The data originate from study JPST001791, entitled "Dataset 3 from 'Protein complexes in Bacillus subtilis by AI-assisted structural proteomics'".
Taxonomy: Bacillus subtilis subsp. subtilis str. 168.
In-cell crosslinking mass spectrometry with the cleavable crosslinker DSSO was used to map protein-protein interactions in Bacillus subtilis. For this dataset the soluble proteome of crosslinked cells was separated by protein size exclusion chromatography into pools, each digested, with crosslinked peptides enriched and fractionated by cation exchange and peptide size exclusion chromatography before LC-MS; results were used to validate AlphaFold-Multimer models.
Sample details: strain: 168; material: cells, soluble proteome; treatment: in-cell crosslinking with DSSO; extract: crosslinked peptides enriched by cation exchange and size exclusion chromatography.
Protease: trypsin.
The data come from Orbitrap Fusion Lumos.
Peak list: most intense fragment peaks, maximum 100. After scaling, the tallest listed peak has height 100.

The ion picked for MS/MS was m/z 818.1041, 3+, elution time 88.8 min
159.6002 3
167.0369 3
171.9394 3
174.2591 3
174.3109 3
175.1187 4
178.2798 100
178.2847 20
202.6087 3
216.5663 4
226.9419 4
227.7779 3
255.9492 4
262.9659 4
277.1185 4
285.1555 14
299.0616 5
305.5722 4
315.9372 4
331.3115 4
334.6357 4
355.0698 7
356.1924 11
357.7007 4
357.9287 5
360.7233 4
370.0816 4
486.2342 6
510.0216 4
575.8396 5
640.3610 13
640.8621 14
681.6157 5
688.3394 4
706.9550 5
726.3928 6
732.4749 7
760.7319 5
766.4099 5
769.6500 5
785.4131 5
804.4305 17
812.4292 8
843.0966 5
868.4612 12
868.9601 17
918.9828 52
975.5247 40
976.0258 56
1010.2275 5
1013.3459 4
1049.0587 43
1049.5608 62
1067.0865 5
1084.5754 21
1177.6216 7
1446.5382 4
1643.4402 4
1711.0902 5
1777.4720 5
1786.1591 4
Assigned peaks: y1 +R at 175.1187 | y6 at 732.4749 | y9^2 +RFD at 575.8396 | y10^2 +E at 640.3610 | y14^2 at 804.4305 | y15^2 +Q at 868.4612 | y16^2 +T at 918.9828 | y17^2 +L at 975.5247 | y18^2 +F at 1049.0587 | y19^2 +A at 1084.5754 | b3 +VGQ at 285.1555 | b4 +A at 356.1924 | b5-17 at 486.2342 | precursor-17^3 at 812.4292 | y10^2 isotope at 640.8621 | y15^2 isotope at 868.9601 | y17^2 isotope at 976.0258 | y18^2 isotope at 1049.5608
Proposed peptide: VGQAFLTQAAADERFDIFALIR
Match confidence: fairly high, 90%
Modifications: none; Molecular formula: C112H174N30O32; Precursor error: -0.2 ppm; Bonds covered: 10 of 21; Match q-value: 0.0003; Protein match: Uncharacterized protein YheG (yheG, O07548); Species: Bacillus subtilis; Observed mass: 2451.290 Da; Stretches of unproven order: V1-Q3, A9-D12, R14-D16, I17-I21